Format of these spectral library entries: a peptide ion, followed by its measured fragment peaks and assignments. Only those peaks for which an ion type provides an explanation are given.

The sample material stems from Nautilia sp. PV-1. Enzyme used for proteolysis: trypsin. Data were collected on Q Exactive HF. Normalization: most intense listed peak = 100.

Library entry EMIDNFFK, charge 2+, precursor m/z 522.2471
[120.081, 54](immonium F) [129.102, 62](y1-H2O) [130.086, 11](y1-NH3) [147.112, 58](y1) [230.076, 42](int. DN) [233.094, 48](a2)
[294.181, 65](y2) [343.161, 19](int. IDN) [377.146, 13](int. DNF) [441.247, 12](y3) [670.316, 100](y5) [783.397, 67](y6)
Probability correct: 0.99

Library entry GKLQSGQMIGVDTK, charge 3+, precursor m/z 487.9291
[101.071, 6](immonium Q) [104.053, 17](immonium M) [129.102, 57](y1-H2O) [130.086, 18](y1-NH3) [147.113, 43](y1) [186.124, 5](b2)
[230.150, 10](y2-H2O) [242.149, 9](int. LQ) [242.186, 12](int. KL) [248.160, 44](y2) [272.124, 6](int. GVD) [273.119, 5](int. QSG)
[363.187, 20](y3) [373.171, 5](int. GVDT) [385.209, 5](int. IGVD) [462.257, 4](y4) [501.265, 6](y5-H2O) [519.277, 100](y5)
[632.361, 34](y6) [682.348, 11](b7-NH3) [699.378, 18](b7) [763.401, 12](y7) [813.389, 10](b8-NH3) [830.419, 19](b8)
Probability correct: 0.99